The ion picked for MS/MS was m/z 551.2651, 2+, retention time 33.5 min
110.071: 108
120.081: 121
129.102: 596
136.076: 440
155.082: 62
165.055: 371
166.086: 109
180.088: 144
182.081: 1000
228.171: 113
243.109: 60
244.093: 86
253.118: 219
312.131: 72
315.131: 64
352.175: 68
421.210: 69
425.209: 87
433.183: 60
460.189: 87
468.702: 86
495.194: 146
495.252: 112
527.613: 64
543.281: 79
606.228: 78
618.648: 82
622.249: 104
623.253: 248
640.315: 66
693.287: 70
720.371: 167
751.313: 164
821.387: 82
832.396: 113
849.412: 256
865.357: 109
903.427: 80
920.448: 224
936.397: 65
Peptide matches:
1. VKYTNNEAY (prob. 95%)
PTMs: none
Formula: C49H72N12O17
Calculated monoisotopic mass: 1100.5138 Da
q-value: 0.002
Explained peaks: imm. Y = 136.08; y1 = 182.08; b2 = 228.17; internal-NE = 244.09; y2 = 253.12; internal-NEA = 315.13; b6-NH3(2+) = 352.18; b7(2+) = 425.21; y6-H2O = 693.29; b6 = 720.37; b7 = 849.41; b8-NH3 = 903.43; b8 = 920.45

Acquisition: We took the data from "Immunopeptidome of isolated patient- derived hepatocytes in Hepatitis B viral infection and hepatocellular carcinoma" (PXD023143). Biological source: Homo sapiens. Sample conditions: extract: HLA-I bound peptides (immunoprecipitation). Was there a digestion step? No, the peptides were measured without protease treatment. Peptides were fragmented with HCD and the spectra were recorded on Orbitrap Fusion Lumos.